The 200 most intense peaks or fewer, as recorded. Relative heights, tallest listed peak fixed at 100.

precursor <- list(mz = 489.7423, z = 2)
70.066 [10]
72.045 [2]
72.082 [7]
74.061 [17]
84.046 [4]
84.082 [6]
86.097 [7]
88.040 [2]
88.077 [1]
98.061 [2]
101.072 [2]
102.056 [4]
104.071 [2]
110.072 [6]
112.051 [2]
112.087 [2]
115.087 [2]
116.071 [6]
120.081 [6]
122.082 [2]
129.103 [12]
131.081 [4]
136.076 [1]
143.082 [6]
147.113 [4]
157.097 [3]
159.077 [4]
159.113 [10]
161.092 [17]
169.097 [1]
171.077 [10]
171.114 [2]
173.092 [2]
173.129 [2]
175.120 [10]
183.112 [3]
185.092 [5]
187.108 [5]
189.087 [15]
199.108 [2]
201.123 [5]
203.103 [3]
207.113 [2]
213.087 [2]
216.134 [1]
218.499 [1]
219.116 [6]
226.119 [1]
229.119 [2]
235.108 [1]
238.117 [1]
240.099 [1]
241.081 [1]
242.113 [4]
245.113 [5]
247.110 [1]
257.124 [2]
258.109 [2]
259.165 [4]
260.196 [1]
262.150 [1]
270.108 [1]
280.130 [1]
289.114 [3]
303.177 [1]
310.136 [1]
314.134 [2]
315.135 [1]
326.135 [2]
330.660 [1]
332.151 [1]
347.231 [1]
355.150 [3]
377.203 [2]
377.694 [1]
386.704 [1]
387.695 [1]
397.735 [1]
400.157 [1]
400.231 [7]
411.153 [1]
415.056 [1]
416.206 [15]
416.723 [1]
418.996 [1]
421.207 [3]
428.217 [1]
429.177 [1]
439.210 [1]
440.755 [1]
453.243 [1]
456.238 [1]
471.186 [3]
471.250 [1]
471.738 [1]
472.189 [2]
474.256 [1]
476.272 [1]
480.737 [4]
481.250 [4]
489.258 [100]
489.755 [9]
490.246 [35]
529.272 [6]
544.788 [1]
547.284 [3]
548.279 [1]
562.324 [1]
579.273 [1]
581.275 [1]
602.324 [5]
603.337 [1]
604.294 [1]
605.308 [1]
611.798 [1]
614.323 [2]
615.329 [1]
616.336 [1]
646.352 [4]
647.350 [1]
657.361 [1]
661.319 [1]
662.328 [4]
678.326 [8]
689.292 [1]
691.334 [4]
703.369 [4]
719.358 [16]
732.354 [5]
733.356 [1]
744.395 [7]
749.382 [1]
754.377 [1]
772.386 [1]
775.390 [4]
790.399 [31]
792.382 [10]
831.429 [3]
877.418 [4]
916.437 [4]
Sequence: TSAGGEESLK
Confidence in the match: firm, 99%
Calculated monoisotopic mass: 977.4666 Da; Matched intensity: 27%; Cleavages seen: 9 of 9; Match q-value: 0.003; Source protein: TM2 domain-containing protein 1 (TM2D1, Q9BX74); Location: 38-47; Species: Homo sapiens; Neutral mass: 977.470 Da
Fragment matches:
y1	147.113
y2	260.196
y3	347.231
y4	476.272
y5	605.308
y6	662.328
y7	719.358
y8	790.399
y9	877.418
y9^2+	439.210
b2	189.087
y1-H2O	129.103
y8-H2O	772.386
b2-H2O	171.077
b3-H2O	242.113
a1	74.061
a2	161.092
precursor-H2O^2+	480.737
imm. E-H2O	84.046
imm. K-NH3	84.082
imm. L/I	86.097
imm. E	102.056

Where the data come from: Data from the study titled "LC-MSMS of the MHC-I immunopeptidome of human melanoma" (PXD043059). Sample organism: Homo sapiens. Peptides analyzed as is, no protease digest. MS instrument: orbitrap.